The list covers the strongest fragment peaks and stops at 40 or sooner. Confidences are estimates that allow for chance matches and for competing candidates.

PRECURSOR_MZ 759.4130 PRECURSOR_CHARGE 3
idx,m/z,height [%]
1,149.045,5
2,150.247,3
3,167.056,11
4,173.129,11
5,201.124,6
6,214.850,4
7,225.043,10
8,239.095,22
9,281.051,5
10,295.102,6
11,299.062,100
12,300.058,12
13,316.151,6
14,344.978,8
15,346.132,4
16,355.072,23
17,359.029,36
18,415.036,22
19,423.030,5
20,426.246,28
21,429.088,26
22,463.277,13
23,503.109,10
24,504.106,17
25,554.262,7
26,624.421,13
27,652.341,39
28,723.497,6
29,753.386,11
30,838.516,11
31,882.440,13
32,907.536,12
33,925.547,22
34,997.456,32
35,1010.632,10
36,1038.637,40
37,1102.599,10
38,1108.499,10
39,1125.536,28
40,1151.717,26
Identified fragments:
426.246 y4
652.341 y6 +PE
753.386 y7 +T
882.440 y8 +E
997.456 y9 +D
1125.536 y10 +Q
624.421 b6
723.497 b7 +V
838.516 b8 +D
925.547 b9 +S
463.277 b9++
1038.637 b10 +L
1151.717 b11 +I
1108.499 y10-NH3
554.262 y10-H2O++
907.536 b9-H2O
1010.632 a10
173.129 int SL-CO
201.124 int SL
316.151 int DSL
Peptide call: RIGLAIVDSLIQDETPEPGPR
Estimated probability: 99%
Other contenders: nothing close
Chemical formula: C99H166N28O33
Matched intensity: 50%
Bonds covered: 11 of 20
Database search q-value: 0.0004
Observed mass: 2275.217 Da
Residues whose order the peaks leave open: R1-I6, P16-E17, P18-R21

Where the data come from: The sample is from Arabidopsis thaliana. Cleavage enzyme: trypsin.